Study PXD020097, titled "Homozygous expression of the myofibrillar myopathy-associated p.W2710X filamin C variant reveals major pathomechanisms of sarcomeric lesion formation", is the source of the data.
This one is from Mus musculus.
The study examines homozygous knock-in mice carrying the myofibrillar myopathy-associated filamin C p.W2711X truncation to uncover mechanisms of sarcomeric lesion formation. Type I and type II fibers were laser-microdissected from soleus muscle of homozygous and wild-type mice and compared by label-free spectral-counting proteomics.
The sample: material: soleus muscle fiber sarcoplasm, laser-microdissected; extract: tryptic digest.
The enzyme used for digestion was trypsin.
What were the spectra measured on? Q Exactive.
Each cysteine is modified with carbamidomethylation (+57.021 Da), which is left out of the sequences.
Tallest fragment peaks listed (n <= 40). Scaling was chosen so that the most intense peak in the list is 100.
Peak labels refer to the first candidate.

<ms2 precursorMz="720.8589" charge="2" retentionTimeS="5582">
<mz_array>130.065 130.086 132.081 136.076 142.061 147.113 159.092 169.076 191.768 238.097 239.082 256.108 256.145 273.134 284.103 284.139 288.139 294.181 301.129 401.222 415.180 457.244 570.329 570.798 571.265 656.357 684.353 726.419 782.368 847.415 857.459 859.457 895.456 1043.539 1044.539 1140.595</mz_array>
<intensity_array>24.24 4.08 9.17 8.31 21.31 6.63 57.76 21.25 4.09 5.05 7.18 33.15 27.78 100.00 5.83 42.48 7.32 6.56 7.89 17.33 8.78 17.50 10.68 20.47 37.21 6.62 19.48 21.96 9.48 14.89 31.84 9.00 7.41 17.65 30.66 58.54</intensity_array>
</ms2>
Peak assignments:
y_1 +K	147.113
y_2 +F	294.181
y_3 +Y	457.244
y_4 +L	570.329
y_5 +K[Formyl]	726.419
y_6 +M	857.459
y_7 +W	1043.539
y_8 +P	1140.595
y_8^2+	570.798
b_2 +NW	301.129
y_1-NH3	130.086
b_2-NH3	284.103
a_2	273.134
internal-WP-CO	256.145
internal-WP	284.139
internal-MK[Formyl]	288.139
internal-MK[Formyl]L	401.222
internal-PWM	415.180
internal-PWMK[Formyl]L	684.353
internal-PWMK[Formyl]LY	847.415
immonium Y	136.076
immonium W	159.092
Putative IDs:
1. NWPWMK[Formyl]LYFK: 0.90
Modifications: formylation on K6; Calculated monoisotopic mass: 1439.7060 Da; Mass error: -1.9 ppm; Intensity explained: 69%; Bonds covered: 8 of 9; Observed mass: 1439.703 Da